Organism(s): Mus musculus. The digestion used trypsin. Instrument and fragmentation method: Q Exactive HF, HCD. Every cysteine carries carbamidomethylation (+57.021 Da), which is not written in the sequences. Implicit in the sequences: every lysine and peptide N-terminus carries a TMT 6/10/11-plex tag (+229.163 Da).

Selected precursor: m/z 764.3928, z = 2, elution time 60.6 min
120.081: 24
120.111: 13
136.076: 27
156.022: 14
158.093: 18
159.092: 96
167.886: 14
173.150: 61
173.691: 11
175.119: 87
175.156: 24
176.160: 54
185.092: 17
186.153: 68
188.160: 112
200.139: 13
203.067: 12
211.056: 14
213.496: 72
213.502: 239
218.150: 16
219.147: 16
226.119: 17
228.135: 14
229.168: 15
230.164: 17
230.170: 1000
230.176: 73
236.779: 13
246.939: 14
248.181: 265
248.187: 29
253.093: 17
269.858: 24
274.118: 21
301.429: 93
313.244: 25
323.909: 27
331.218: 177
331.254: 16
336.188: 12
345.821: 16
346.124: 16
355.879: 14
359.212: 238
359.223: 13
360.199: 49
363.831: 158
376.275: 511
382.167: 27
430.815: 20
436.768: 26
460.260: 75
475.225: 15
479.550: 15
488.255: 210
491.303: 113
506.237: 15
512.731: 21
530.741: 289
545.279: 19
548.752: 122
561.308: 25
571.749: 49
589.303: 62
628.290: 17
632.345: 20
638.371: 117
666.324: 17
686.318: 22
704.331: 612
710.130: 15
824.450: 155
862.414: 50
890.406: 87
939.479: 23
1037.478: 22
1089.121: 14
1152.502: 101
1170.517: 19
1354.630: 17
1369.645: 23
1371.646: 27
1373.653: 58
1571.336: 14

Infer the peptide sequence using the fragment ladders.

The precursor ion at m/z 764.3928 carries charge 2+, so its neutral mass is 1526.771 Da.

y series, C-terminal residue first, counted from water plus a proton (19.018):
y1 376.275: +357.257 = K(+229.16)
y2 491.303: +115.028 = D
y3 638.371: +147.068 = F
y4 824.450: +186.079 = W
y5 939.479: +115.029 = D
From the end of the y ladder to the whole peptide (MH+): 588.30 = a gap (residues unknown)

b ladder as read from the N-terminus, with a proton (1.007) as the base:
b1 359.212: +358.205 = E with the terminal +229.16
b2 488.255: +129.043 = E
b3 589.303: +101.048 = T
b4 704.331: +115.028 = D
b5 890.406: +186.075 = W
b6 1037.478: +147.072 = F
b7 1152.502: +115.024 = D
What remains between the final b ion and the whole peptide (MH+, less water)? 357.27 = K(+229.16)

For the matched peptide, EETDWFDK, the calculated mass is 1526.766 Da.

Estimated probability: 99%
Peak assignments:
230.170 → whole tag
704.331 → b4
376.275 → y1
359.212 → b1
488.255 → b2
331.218 → a1
824.450 → y4
638.371 → y3
491.303 → y2
1152.502 → b7
159.092 → Imm-W
890.406 → b5
460.260 → a2
589.303 → b3
862.414 → a5
561.308 → a3
120.081 → Imm-F
939.479 → y5
1037.478 → b6
686.318 → b4-H2O
346.124 → int(ETD)